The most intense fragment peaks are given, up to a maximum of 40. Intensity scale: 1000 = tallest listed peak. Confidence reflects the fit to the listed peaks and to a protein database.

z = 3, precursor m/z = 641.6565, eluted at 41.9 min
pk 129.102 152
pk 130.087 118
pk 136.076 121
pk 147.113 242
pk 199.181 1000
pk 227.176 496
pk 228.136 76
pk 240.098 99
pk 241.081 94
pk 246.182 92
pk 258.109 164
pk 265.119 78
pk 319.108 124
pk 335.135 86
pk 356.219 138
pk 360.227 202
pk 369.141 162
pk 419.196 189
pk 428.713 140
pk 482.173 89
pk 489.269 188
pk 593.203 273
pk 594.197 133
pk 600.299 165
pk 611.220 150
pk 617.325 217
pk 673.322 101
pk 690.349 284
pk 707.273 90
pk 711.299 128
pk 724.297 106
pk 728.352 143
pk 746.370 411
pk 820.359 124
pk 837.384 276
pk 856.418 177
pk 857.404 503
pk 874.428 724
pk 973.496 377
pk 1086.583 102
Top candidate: LLEYGNM[+15.9949]LVQEQENVK
Confidence: confident, 99%
Modifications: oxidation on M7; Elemental formula: C83H135N21O29S; Precursor error: +1.1 ppm; Measured neutral mass: 1921.948 Da; Order not shown by the fragments: Y4-N6
Identified fragments:
* 199.181 = a2
* 874.428 = y7
* 857.404 = y7-NH3
* 227.176 = b2
* 746.370 = y6
* 973.496 = y8
* 690.349 = b6
* 837.384 = b7
* 147.113 = y1
* 617.325 = y5
* 360.227 = y3
* 489.269 = y4
* 856.418 = y7-H2O
* 600.299 = y5-NH3
* 258.109 = internal QE
* 129.102 = y1-H2O
* 428.713 = y7-H2O++
* 356.219 = b3
* 820.359 = b7-NH3
* 319.108 = internal GNM[+15.9949]
* 136.076 = imm. Y
* 130.087 = y1-NH3
* 1086.583 = y9
* 673.322 = b6-NH3
* 240.098 = internal QE-H2O
* 246.182 = y2
* 482.173 = internal YGNM[+15.9949]
* 335.135 = internal YGN
* 228.136 = internal VQ

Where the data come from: Digestion was done with trypsin. Which fragmentation method? HCD.